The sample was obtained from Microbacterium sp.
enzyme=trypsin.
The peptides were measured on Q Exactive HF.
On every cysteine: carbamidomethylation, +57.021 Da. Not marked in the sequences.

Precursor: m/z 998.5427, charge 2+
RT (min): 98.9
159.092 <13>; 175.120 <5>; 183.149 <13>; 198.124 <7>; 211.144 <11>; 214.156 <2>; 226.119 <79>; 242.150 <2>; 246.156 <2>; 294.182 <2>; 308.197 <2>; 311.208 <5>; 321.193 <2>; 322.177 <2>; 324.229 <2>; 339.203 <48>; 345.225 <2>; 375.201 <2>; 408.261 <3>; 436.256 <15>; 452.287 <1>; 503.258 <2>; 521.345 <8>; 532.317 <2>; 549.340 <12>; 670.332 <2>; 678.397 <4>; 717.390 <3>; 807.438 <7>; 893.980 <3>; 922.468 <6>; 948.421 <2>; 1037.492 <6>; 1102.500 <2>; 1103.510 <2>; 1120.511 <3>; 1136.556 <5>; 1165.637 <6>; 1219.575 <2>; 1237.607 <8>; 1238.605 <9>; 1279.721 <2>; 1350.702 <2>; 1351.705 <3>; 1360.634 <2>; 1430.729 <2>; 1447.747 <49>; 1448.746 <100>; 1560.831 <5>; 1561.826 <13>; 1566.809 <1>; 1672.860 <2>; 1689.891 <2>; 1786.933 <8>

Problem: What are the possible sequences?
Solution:
  PLPQLPITVDDEGYLVAR, probability 99%

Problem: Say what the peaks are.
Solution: y1 = 175.120; y2 = 246.156; y3 = 345.225; y6 = 678.397; y7 = 807.438; y8 = 922.468; y9 = 1037.492; y10 = 1136.556; y11 = 1237.607; y12 = 1350.702; y13 = 1447.747; y14 = 1560.831; b2 = 211.144; b3 = 308.197; b4 = 436.256; b5 = 549.340; y13-NH3 = 1430.729; b5-NH3 = 532.317; a2 = 183.149; a4 = 408.261; a5 = 521.345; internal-LPI = 324.229; internal-LPQ = 339.203; internal-LPQL = 452.287; y11 13C = 1238.605; y12 13C = 1351.705

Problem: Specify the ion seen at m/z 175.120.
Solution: The peak at m/z 175.120 belongs to y1, i.e. the last residue (R), charge 1+.